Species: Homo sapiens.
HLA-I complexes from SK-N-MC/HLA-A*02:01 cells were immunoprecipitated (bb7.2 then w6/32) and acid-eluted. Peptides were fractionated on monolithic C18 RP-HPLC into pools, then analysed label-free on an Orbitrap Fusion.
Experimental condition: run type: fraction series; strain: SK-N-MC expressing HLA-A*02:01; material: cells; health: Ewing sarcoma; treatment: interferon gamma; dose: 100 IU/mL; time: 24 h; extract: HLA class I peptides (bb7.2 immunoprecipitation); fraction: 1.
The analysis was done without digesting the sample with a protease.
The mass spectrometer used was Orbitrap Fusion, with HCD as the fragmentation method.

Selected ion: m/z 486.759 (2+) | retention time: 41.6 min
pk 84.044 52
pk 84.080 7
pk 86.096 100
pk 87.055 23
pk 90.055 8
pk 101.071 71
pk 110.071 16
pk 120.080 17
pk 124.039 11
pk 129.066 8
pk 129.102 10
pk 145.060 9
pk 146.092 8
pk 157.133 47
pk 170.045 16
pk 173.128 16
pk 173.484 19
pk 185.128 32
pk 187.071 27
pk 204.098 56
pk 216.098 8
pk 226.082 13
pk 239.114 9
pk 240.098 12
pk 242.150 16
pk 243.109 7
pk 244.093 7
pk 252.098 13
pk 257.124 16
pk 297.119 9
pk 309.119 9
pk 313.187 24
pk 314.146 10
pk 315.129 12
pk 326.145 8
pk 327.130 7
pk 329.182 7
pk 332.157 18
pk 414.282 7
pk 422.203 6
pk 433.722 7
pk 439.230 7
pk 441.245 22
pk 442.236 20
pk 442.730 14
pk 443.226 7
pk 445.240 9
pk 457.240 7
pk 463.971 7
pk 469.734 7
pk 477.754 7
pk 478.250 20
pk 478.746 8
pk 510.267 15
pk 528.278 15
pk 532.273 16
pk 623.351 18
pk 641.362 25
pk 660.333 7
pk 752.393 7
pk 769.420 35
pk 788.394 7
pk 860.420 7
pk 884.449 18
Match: ALQQSLQNA, probability 99%
Modifications: none
Elemental formula: C40H69N13O15
Calculated mass: 971.5036 Da
Intensity explained: 71%
Cleavages seen: 7 of 8
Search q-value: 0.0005
Source protein: Disco-interacting protein 2 homolog B (DIP2B, Q9P265)
Position in protein: 163-171
Stretches of unproven order: A1-L2
Ions assigned:
m/z 84.044: immonium Q-NH3
m/z 86.096: immonium L/I
m/z 87.055: immonium N
m/z 90.055: y1
m/z 101.071: immonium Q
m/z 157.133: a2
m/z 185.128: b2
m/z 187.071: y2-NH3
m/z 204.098: y2
m/z 216.098: int(QS)
m/z 242.150: int(LQ)
m/z 243.109: int(QN)
m/z 257.124: int(QQ)
m/z 313.187: b3
m/z 314.146: y3-H2O
m/z 315.129: y3-NH3
m/z 329.182: int(QSL)
m/z 332.157: y3
m/z 441.245: b4
m/z 443.226: int(SLQN)
m/z 445.240: y4
m/z 457.240: int(LQQS)
m/z 477.754: parent-H2O²⁺
m/z 478.250: parent-NH3²⁺
m/z 510.267: b5-H2O
m/z 528.278: b5
m/z 532.273: y5
m/z 623.351: b6-H2O
m/z 641.362: b6
m/z 660.333: y6
m/z 752.393: b7-NH3
m/z 769.420: b7
m/z 788.394: y7
m/z 884.449: y8-NH3